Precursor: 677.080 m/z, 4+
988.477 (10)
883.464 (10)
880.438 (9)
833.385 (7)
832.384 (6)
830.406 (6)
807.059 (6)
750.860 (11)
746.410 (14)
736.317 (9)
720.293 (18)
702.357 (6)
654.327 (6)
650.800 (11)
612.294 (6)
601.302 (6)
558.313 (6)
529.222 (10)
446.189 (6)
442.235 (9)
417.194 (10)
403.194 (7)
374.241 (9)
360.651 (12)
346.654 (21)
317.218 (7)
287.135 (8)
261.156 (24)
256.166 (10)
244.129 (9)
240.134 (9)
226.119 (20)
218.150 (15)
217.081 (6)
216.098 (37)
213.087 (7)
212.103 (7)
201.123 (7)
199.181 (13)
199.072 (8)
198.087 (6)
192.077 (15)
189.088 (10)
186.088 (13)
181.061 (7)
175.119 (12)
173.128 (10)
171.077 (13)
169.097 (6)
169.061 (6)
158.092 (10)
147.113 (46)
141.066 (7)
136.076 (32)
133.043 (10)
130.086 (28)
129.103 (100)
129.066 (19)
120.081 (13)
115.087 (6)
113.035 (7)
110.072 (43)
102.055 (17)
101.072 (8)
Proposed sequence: TNANAEKTDEEEKEDRAAQSLLNK at M+1 (prob. 0.80) or TNAN(deam)AEKTDEEEKEDRAAQSLLNK (prob. 0.10)
Organism: Homo sapiens
Neutral mass: 2704.291 Da (M+1 peak)
Fragment assignments, taking the likeliest candidate:
m/z 101.072: Q immonium
m/z 102.055: E immonium
m/z 129.103: y1-H2O
m/z 130.086: y1-NH3
m/z 147.113: y1
m/z 198.087: b2-H2O
m/z 199.072: b2-NH3
m/z 216.098: b2
m/z 244.129: y2-NH3
m/z 261.156: y2
m/z 287.135: b3
m/z 374.241: y3
m/z 529.222: b10-NH3++
m/z 558.313: y10++
m/z 830.406: b8
m/z 880.438: y15++
m/z 988.477: y17++

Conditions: The sample was taken from Homo sapiens. The sample: material: peripheral blood mononuclear cells; treatment: inflammatory stimulation; extract: cytoplasmic protein fraction; method: Q Exactive, shotgun LC-MS/MS. The peptides come from proteins digested with trypsin. Fragment ions were generated by HCD.